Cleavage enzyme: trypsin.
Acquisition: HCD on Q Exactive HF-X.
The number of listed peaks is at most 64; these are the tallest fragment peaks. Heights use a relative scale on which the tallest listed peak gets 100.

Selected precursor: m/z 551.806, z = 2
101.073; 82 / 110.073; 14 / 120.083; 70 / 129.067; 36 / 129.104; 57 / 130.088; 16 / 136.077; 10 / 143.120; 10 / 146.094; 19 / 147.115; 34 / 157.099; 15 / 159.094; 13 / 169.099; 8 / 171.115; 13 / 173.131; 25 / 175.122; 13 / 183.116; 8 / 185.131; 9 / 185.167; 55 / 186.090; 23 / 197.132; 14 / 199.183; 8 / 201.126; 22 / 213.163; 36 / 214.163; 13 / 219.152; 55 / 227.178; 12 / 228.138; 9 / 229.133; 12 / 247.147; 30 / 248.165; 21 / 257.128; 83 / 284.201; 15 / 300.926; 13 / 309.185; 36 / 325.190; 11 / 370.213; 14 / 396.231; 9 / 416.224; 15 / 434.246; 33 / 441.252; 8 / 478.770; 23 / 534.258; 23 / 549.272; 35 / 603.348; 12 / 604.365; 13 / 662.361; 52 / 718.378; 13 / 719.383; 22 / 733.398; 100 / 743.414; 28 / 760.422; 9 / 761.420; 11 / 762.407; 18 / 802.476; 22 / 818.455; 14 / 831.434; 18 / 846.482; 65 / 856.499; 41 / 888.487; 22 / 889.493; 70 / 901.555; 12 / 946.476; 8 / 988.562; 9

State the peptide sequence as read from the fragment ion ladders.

Precursor record: m/z 551.806 | charge 2+ | neutral mass 1101.597 Da.

y ions in order from the C-terminus, measured from water plus a proton (19.018):
y1 147.115: +128.097 = K
y2 248.165: +101.050 = T
y3 434.246: +186.081 = W
y4 549.272: +115.026 = D
y5 662.361: +113.089 = L/I
y6 733.398: +71.037 = A
y7 846.482: +113.084 = L/I
What remains between the final y ion and the whole peptide (MH+)? 256.12 = perhaps Q + Q

Start at 1.007 (a proton) and follow the b series from the N-terminus:
b(n) 129.067: +128.060 = a gap that may be Q, or A + G (this step gives no order)
b(n) 257.128: +128.061 = Q
b(n) 370.213: +113.085 = L/I
b(n) 441.252: +71.039 = A

The steps fix {128.060}QLALDWTK, where a mass stands for residues that they leave open. Read L as L or I.

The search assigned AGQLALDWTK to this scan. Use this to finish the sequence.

AG weighs 128.059, for the gap of 128.060.
Calculated mass 1101.582 Da; observed 1101.597 Da.

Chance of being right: 99%
Peak annotations:
101.073  a2
129.067  b2
129.104  y1-H2O
130.088  y1-NH3
147.115  y1
159.094  immonium W
229.133  a3
248.165  y2
257.128  b3
370.213  b4
434.246  y3
441.252  b5
478.770  y8-H2O^2
549.272  y4
662.361  y5
733.398  y6
846.482  y7